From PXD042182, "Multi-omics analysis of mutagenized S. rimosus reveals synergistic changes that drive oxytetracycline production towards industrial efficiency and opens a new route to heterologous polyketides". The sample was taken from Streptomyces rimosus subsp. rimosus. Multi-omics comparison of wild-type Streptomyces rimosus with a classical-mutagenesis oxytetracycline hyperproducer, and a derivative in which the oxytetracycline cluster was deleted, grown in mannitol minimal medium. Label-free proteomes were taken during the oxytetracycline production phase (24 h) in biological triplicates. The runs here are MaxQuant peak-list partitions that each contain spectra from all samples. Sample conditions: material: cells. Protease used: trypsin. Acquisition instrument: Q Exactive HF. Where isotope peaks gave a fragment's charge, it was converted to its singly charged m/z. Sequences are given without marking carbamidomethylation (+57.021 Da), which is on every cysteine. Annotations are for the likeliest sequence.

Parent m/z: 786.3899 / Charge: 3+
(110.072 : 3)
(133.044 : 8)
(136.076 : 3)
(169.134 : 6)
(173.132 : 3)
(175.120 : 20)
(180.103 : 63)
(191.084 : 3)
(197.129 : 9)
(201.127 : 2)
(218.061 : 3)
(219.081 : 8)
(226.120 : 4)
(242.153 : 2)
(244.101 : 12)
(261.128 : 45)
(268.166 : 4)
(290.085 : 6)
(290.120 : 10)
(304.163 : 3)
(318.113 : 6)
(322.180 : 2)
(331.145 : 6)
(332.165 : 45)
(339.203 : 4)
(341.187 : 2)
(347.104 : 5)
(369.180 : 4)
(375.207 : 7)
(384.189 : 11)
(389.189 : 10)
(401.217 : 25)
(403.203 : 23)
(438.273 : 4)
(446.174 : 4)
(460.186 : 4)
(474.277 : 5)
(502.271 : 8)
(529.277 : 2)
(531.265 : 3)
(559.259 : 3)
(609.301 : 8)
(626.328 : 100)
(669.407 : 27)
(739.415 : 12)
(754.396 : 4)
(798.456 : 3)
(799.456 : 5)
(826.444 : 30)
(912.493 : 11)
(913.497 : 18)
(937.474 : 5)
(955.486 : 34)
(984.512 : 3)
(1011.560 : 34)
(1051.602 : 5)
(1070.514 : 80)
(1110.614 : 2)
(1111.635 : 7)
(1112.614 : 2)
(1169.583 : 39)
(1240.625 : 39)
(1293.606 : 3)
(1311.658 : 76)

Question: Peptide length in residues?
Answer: It contains 21 residues.

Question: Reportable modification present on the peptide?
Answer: Yes, this peptide has oxidation on M9.

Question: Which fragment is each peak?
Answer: y1 at 175.120; y2 at 304.163; y3 at 401.217; y4 at 529.277; y5 at 626.328; y6 at 739.415; y7 at 826.444; y8 at 955.486; y9 at 1070.514; y10 at 1169.583; y11 at 1240.625; y12 at 1311.658; b4 at 446.174; y3-NH3 at 384.189; y5-NH3 at 609.301; y8-H2O at 937.474; a3 at 331.145; int(M[+15.9949]A-CO) at 191.084; int(M[+15.9949]A) at 219.081; int(PQ) at 226.120; int(AAV) at 242.153; int(LM[+15.9949]) at 261.128; int(M[+15.9949]AA) at 290.120; int(LM[+15.9949]A) at 332.165; int(IPQ) at 339.203; int(M[+15.9949]AAV) at 389.189; int(LM[+15.9949]AA) at 403.203

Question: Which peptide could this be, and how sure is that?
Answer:
#1 WGDSVLKLM[+15.9949]AAVDESIPQPER 0.90

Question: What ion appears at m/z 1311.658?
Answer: m/z 1311.658: y12, the last 12 residues (AAVDESIPQPER), charge 1+.

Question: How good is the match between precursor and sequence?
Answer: Error in ppm: -10.8 (calculated m/z 786.3984).